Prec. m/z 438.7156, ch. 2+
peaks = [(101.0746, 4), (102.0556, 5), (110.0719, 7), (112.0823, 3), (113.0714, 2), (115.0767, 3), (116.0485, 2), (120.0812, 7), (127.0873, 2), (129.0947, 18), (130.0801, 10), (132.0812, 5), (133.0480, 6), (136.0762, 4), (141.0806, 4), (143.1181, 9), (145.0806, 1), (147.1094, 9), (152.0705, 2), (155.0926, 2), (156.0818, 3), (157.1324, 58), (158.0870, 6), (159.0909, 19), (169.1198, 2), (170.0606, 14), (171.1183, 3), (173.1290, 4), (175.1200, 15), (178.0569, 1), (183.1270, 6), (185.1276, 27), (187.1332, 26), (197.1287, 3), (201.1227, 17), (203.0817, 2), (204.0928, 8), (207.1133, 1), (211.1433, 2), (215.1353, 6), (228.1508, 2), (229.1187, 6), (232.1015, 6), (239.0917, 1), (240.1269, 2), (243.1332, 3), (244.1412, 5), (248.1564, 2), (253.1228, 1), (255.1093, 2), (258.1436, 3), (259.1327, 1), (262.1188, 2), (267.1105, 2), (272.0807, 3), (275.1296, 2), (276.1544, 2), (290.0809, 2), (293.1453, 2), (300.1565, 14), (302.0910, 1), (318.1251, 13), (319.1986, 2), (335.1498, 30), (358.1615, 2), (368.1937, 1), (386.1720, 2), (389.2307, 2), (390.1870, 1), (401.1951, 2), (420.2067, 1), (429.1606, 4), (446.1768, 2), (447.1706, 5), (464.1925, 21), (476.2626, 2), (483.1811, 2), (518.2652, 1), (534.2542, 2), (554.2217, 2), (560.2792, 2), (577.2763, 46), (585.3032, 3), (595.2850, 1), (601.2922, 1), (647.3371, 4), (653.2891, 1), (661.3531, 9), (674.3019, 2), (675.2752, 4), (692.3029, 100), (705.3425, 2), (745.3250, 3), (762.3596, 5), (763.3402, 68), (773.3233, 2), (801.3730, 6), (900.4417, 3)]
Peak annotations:
ion	m/z
y1	175.12
y2	335.15
y3	464.19
y4	577.28
y5	692.30
y6	763.34
b2	185.13
b3	300.16
y2-NH3	318.13
y3-H2O	446.18
y3-NH3	447.17
y5-NH3	675.28
y6-H2O	745.33
a2	157.13
internal-DI-CO	201.12
internal-DI	229.12
internal-IE	243.13
internal-EC[+57.0215]	290.08
internal-DIE	358.16
imm(E)	102.06
Sequence: LADIEC[+57.0215]R (prob. 99%)
Mods: carbamidomethylation on C6; Molecular formula: C35H61N11O13S; Precursor mass error: -0.5 ppm; Bond coverage: 6 of 6; Source protein: Mucin-5B (MUC5B, Q9HC84); Species: Homo sapiens; Neutral mass: 875.417 Da

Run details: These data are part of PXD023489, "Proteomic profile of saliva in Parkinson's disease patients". Source species: Homo sapiens. The study asks whether the salivary proteome differs between Parkinson's disease patients and age- and sex-matched healthy controls, as a potential source of biomarkers. Saliva from 24 patients and 15 controls was analysed by label-free LC-MS/MS, and upstream regulators were predicted. Saliva in urea buffer, reduced with TCEP, alkylated with IAA, SP3 bead cleanup, trypsin/Lys-C digestion; nanoAcquity BEH C18 nanoLC (160 min gradient) coupled to Q Exactive, data-dependent top-12, label-free. Digestion of the proteins employed trypsin. The measurements were made on Q Exactive.